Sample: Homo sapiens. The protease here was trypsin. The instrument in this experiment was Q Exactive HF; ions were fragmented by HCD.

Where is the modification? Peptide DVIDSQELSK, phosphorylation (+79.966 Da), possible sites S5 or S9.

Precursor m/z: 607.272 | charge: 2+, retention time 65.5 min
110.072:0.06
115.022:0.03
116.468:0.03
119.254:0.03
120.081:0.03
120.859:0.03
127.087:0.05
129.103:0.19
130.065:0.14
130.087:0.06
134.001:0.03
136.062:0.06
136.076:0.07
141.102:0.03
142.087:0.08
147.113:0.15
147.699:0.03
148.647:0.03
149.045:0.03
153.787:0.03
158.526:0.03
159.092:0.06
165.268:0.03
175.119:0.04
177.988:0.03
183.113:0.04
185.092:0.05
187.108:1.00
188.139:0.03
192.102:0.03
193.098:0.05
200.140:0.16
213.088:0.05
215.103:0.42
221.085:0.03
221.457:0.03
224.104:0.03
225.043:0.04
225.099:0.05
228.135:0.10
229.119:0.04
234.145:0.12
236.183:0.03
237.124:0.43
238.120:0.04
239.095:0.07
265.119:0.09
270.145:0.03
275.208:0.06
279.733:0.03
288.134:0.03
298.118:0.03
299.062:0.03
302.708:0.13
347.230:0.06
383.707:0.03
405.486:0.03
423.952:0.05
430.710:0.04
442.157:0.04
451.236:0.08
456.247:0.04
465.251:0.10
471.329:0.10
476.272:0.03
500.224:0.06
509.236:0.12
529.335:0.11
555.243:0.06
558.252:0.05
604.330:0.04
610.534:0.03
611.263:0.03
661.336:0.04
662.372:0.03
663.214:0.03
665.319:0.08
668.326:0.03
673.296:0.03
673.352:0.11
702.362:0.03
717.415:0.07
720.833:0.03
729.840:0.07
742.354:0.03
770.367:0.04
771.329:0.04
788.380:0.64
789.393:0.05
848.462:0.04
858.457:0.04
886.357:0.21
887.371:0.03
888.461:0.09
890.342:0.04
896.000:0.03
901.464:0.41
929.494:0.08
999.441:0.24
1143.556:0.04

The residue carrying it is S5: DVIDS(+79.97)QELSK. y2 at 234.145, y3 at 347.230 and y5 at 604.330 will fit S5 but will not fit S9.

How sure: secure, 99%
Interpreted peaks:
129.103  y1-H2O
130.087  y1-NH3
147.113  y1
187.108  a2
215.103  b2
229.119  int ID
234.145  y2
347.230  y3
451.236  y8-H3PO4^2+
476.272  y4
500.224  y8^2+
604.330  y5
673.352  y6-H3PO4
771.329  y6
788.380  y7-H3PO4
886.357  y7
901.464  y8-H3PO4
999.441  y8